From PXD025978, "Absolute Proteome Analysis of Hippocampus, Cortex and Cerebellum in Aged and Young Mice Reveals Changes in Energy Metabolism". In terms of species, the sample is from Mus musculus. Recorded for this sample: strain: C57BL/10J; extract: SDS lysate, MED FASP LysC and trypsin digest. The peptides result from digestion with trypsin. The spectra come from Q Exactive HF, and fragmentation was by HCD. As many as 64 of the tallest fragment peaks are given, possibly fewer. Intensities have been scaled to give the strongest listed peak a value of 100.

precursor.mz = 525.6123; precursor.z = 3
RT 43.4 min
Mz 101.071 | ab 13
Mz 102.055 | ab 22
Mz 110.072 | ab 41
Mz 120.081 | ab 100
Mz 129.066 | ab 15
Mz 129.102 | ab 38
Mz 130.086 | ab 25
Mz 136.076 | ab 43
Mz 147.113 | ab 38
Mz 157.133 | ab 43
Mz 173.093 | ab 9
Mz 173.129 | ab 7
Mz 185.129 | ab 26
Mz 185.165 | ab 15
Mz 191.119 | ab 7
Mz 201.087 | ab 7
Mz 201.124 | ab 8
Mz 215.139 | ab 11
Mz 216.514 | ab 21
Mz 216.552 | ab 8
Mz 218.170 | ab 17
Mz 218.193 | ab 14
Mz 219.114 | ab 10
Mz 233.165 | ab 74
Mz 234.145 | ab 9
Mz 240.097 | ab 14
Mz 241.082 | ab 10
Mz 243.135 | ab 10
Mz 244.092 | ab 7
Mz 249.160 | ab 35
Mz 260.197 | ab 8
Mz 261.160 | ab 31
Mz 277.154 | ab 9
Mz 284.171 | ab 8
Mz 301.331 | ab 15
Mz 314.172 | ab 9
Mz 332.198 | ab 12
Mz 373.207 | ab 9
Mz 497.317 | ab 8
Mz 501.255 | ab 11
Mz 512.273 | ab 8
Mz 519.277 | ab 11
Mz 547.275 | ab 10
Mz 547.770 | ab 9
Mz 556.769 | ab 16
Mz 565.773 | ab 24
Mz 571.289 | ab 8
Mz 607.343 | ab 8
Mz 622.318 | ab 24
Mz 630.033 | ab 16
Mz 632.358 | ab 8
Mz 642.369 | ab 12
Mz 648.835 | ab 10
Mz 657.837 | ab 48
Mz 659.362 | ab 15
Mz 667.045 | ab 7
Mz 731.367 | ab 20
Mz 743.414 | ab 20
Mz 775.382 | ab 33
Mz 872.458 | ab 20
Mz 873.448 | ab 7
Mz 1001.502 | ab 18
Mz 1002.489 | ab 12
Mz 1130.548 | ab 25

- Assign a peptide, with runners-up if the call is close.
  LFAIEEETTTRHK
P(correct): 99%

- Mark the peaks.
  imm F (120.08), a2 (233.17), y11 2+ (657.84), int. AI-CO (157.13), imm H (110.07), y1 (147.11), y1-H2O (129.10), b2 (261.16), int. AI (185.13), y9 (1130.55), y1-NH3 (130.09), y10 2+ (622.32), y9 2+ (565.77), imm E (102.06), y6 (743.41), y12 2+ (731.37), y7 (872.46), y8 (1001.50), y9-H2O 2+ (556.77), y5 (642.37), b3 (332.20), y8 2+ (501.26), int. IE-CO (215.14), int. IE (243.14), y11-H2O 2+ (648.84), int. FA (219.11), int. AIE (314.17), y2 (284.17), int. FA-CO (191.12)

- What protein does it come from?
  Serine/threonine-protein kinase TBK1 (Tbk1, Q9WUN2), residues 70 to 82.

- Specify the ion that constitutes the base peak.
  Identity of m/z 120.081: imm F - the immonium ion of phenylalanine.

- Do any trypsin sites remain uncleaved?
  The enzyme failed to cut after R11, giving a count of 1.